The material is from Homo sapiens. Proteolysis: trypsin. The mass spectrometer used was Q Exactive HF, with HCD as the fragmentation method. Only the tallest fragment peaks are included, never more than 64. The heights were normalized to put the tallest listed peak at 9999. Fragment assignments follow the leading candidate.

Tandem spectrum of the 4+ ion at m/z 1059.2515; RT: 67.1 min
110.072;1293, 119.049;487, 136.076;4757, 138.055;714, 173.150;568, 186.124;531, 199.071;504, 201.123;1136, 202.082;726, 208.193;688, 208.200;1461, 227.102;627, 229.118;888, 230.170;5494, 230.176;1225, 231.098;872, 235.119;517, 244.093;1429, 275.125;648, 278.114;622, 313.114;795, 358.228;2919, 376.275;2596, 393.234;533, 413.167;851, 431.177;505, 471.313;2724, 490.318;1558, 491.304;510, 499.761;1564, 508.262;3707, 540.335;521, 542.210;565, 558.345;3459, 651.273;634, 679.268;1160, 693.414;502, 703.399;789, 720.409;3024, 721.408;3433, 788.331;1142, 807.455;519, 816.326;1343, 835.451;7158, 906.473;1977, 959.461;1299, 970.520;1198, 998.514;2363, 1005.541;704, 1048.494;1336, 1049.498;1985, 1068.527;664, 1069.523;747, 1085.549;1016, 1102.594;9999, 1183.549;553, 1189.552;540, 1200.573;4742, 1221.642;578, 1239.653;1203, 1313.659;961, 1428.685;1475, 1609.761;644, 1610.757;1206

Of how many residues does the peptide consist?
A total of 33 residues.

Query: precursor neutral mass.
By the relation M = (m/z − 1.00728) × 4, M is 4232.977 Da.

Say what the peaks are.
376.275  y1 +K(tmt)
490.318  y2 +N
720.409  y4 +TE
906.473  y6 +AD
1005.541  y7 +V
1102.594  y8 +P
1239.653  y9 +H
959.461  y15^2
1189.552  y19^2
358.228  b1 +(tmt)-Q
471.313  b2 +I
558.345  b3 +S
721.408  b4 +Y
835.451  b5 +N
998.514  b6 +Y
1085.549  b7 +S
1200.573  b8 +D
1313.659  b9 +L
1428.685  b10 +D
1221.642  y9-H2O
540.335  b3-H2O
703.399  b4-H2O
1068.527  b7-NH3
1183.549  b8-NH3
693.414  a4
807.455  a5
970.520  a6
201.123  internal IS
202.082  internal SN
227.102  internal PE
229.118  internal DL
231.098  internal TE
235.119  internal HP
244.093  internal DQ
275.125  internal HH
278.114  internal YN
413.167  internal PEGE
431.177  internal SDLD
542.210  internal PEGEE
679.268  internal PEGEEH
110.072  Imm-H
136.076  Imm-Y
230.170  intact tag
1069.523  b7-NH3 M+1

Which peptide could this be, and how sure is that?
(tmt)-QISYNYSDLDQSNVTEETPEGEEHHPVADTENK(tmt) - 0.99

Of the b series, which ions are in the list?
b1, b2, b3, b4, b5, b6, b7, b8, b9 and b10.